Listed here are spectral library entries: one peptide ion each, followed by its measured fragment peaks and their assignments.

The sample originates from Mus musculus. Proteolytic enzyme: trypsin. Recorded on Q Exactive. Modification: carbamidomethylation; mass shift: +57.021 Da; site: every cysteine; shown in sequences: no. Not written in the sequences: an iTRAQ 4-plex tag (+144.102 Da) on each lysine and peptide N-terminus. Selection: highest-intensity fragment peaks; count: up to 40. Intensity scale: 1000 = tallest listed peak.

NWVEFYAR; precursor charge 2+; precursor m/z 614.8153
101.071|177
110.071|535
120.081|720 <F immonium>
130.065|142
136.076|799 <Y immonium>
145.108|938 <intact tag>
158.092|209 <y_1-NH3>
159.092|535 <W immonium>
163.118|201
175.119|936 <y_1>
199.181|376
228.182|169
244.093|154
244.177|228
258.193|243
259.152|187 <b_1>
291.215|894
348.237|607
371.277|181
372.236|170
373.219|374
388.267|1000
404.299|549
414.283|226
429.259|154
463.263|279
473.285|175
476.210|288
483.268|182
484.361|187
501.279|643
556.287|174 <y_4>
589.294|224
610.333|163
685.331|145 <y_5>
784.400|146 <y_6>
970.477|280 <y_7>
1002.540|175
1083.546|229
1084.519|616
Match confidence: 0.99

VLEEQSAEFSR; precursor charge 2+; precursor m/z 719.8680
110.071|317
120.081|270 <F immonium>
133.043|129
136.075|201
145.108|1000 <intact tag>
149.610|117
149.619|237
149.642|203
158.092|166 <y_1-NH3>
161.104|309
175.119|555 <y_1>
207.137|136
216.182|339 <a_1>
232.141|215
244.177|414 <b_1>
245.124|141 <y_2-NH3>
258.194|182
262.151|134 <y_2>
278.175|203
291.214|798
357.261|223 <b_2>
362.251|116
387.235|137
392.193|134 <y_3-NH3>
409.219|277 <y_3>
419.271|348
432.228|190
464.263|112
486.305|448 <b_3>
531.296|203
589.295|467
615.346|214 <b_4>
668.355|136
696.330|239 <y_6>
807.365|130 <y_7-NH3>
824.388|294 <y_7>
953.434|498 <y_8>
1082.472|547 <y_9>
1195.557|966 <y_10>
1294.626|841
Match confidence: 0.99

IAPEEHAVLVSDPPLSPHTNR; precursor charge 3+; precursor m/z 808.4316
110.071|319 <H immonium>
145.109|98 <intact tag>
175.119|71 <y_1>
183.149|43
235.119|57 <PH internal>
258.193|51 <b_1>
267.108|36 <EH internal>
291.214|89
329.230|84 <b_2>
356.144|38 <PEE internal>
395.229|41 <PPLS internal>
397.220|138
402.212|69 <b_6-H2O²⁺>
410.717|47
411.217|1000 <b_6²⁺>
432.738|70
446.736|784 <b_7²⁺>
461.249|51 <y_8²⁺>
482.272|78
496.270|261 <b_8²⁺>
509.775|94 <y_9²⁺>
552.813|51 <b_9²⁺>
555.326|86 <b_4>
564.240|63 <PEEHA internal>
607.294|48 <y_5-NH3>
624.321|147 <y_5>
656.374|33 <a_5>
663.310|33 <PEEHAV internal>
684.369|431 <b_5>
711.353|110 <y_6>
793.432|45 <a_6>
821.428|88 <b_6>
824.438|57 <y_7>
862.447|36
892.468|67 <b_7>
921.491|202 <y_8>
991.534|65 <b_8>
1000.533|53 <y_9-H2O>
1001.521|140 <y_9-NH3>
1018.543|904 <y_9>
Match confidence: 0.99

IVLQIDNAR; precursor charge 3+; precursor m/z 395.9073
101.071|164 <Q immonium>
112.087|81 <R-NH3 immonium>
120.081|247
136.076|553
145.108|567 <intact tag>
158.092|418 <y_1-NH3>
175.119|893 <y_1>
185.165|111 <VL-CO internal>
190.098|98
197.128|159
213.160|181 <VL internal>
229.130|123 <y_2-NH3>
230.077|148 <DN internal>
230.198|168 <a_1>
244.177|162
246.156|139 <y_2>
258.193|543 <b_1>
291.215|688
305.161|326
329.267|86 <a_2>
331.189|123
343.174|144 <y_3-NH3>
357.262|1000 <b_2>
360.199|568 <y_3>
368.204|134
379.172|84
404.299|319
418.245|103
422.255|160
435.271|151
442.351|148 <a_3>
458.199|84 <y_4-NH3>
470.346|428 <b_3>
471.248|174
475.226|580 <y_4>
487.373|149
548.356|469
588.310|257 <y_5>
647.424|843
699.342|116 <y_6-NH3>
Match confidence: 0.99